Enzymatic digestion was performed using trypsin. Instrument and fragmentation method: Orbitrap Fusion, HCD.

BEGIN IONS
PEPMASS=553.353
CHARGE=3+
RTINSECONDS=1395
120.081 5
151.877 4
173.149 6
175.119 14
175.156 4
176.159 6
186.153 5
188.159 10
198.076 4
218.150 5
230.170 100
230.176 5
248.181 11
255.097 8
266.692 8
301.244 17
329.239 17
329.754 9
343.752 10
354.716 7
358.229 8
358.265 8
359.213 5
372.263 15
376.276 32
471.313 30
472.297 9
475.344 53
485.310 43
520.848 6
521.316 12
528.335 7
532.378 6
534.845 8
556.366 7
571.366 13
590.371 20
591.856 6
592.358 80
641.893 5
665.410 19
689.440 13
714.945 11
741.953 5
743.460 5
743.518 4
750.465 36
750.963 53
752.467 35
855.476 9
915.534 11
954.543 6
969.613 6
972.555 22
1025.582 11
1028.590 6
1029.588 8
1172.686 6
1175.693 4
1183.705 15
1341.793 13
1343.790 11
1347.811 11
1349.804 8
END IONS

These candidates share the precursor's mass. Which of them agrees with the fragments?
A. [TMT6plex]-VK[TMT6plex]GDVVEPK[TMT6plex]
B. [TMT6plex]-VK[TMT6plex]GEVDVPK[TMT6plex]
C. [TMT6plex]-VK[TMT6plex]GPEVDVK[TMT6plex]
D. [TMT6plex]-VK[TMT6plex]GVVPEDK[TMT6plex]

Best fit: C
Matched ions (b and y): 9 for A, 9 for B, 17 for C and 9 for D.

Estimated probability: 99%
Fragment ions:
230.170,cleaved tag
301.244,a1
329.239,b1
343.752,b2++
358.265,y1-H2O
372.263,b3++
376.276,y1
475.344,y2
485.310,b5++
534.845,b6++
590.371,y3
592.358,b7++
641.893,b8++
665.410,y8++
689.440,y4
743.518,b3
915.534,y6
954.543,y7-H2O
969.613,b5
972.555,y7
1183.705,b7